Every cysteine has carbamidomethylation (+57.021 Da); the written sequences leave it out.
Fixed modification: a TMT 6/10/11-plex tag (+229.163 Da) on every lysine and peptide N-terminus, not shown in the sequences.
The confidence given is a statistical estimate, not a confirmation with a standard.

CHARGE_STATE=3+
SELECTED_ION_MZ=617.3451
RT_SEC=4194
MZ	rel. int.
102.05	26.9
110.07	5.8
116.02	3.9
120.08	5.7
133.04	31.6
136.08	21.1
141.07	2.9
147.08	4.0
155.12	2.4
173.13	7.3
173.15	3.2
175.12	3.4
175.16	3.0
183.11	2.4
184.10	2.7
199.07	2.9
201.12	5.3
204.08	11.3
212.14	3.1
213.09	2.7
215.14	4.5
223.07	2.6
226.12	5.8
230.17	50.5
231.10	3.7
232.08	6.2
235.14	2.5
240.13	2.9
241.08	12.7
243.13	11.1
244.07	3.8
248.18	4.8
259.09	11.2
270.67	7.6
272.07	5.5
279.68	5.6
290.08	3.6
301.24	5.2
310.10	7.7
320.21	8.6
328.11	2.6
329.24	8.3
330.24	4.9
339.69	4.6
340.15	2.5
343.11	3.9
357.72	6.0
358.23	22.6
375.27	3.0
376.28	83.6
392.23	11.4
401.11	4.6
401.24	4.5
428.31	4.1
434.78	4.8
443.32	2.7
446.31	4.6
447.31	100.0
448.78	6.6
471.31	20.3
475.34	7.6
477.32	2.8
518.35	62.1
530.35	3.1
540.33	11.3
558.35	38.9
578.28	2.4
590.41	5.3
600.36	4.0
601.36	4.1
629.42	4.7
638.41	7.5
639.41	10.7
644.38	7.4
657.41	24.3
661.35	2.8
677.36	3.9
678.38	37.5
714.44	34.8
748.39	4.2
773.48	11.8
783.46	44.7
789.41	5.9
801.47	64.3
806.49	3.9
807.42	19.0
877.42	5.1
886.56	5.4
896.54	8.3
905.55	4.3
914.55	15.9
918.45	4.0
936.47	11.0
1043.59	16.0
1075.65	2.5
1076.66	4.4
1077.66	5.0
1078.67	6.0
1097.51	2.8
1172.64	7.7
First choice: QLSVGSIEECAAK
Confidence: good
Modified residues: only the fixed ones
Formula: C73[13C]8H138N18[15N]2O26S
Monoisotopic mass: 1849.0021 Da
Precursor mass error: +6.1 ppm
Matched intensity: 76%
Cleavages seen: 12 of 12
Measured neutral mass: 1849.013 Da
Order taken from the database: none
Identified fragments:
Imm-E 102.05
Imm-C(cam) 133.04
internal LS-CO 173.13
internal LS-H2O 183.11
internal LS 201.12
internal CA-CO 204.08
internal IE-CO 215.14
whole tag 230.17
internal EE-CO 231.10
internal CA 232.08
internal EE-H2O 241.08
internal IE 243.13
internal EE 259.09
internal EC-H2O 272.07
internal EC 290.08
a1 330.24
y4^2+ 339.69
b1 358.23
y1 376.28
a2 443.32
y2 447.31
b2 471.31
y3 518.35
a3 530.35
b3-H2O 540.33
b3 558.35
a4 629.42
b4-H2O 639.41
b4 657.41
y4-NH3 661.35
y4 678.38
b5 714.44
a6 773.48
b6-H2O 783.46
y5-H2O 789.41
b6 801.47
y5 807.42
a7 886.56
b7-H2O 896.54
b7 914.55
y6-H2O 918.45
y6 936.47
b8 1043.59
b9 1172.64
Likely co-fragmented peptide: VVTDLTK [z=2] - b2 428.31, y2 477.32, y3 590.41, b4 644.38, y5 806.49, y6 905.55

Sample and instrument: Species of origin: Canis lupus. Experimental condition: material: serum. Cleaved with trypsin. Run on Q Exactive.